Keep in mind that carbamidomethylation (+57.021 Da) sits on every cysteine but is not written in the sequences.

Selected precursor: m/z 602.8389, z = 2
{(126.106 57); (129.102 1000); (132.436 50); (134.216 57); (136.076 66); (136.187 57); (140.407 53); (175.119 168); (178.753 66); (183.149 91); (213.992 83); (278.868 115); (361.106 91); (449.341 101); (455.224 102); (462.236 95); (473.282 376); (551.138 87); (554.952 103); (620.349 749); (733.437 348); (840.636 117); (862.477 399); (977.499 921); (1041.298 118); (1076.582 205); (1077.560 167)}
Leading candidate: KVDEIFGQLR [confident]
Modified residues: none
Formula: C54H89N15O16
Calculated monoisotopic mass: 1203.6612 Da
Organism: Homo sapiens
Neutral mass: 1203.663 Da
Order not shown by the fragments: G7-L9
Annotated peaks:
{(126.106 57) <none>; (129.102 1000) <none>; (132.436 50) <none>; (134.216 57) <none>; (136.076 66) <none>; (136.187 57) <none>; (140.407 53) <none>; (175.119 168) <y1>; (178.753 66) <none>; (183.149 91) <none>; (213.992 83) <none>; (278.868 115) <none>; (361.106 91) <none>; (449.341 101) <none>; (455.224 102) <none>; (462.236 95) <none>; (473.282 376) <y4>; (551.138 87) <none>; (554.952 103) <none>; (620.349 749) <y5>; (733.437 348) <y6>; (840.636 117) <none>; (862.477 399) <y7>; (977.499 921) <y8>; (1041.298 118) <none>; (1076.582 205) <y9>; (1077.560 167) <none>}

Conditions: The sample under study is from Homo sapiens. Fragmentation was carried out by HCD.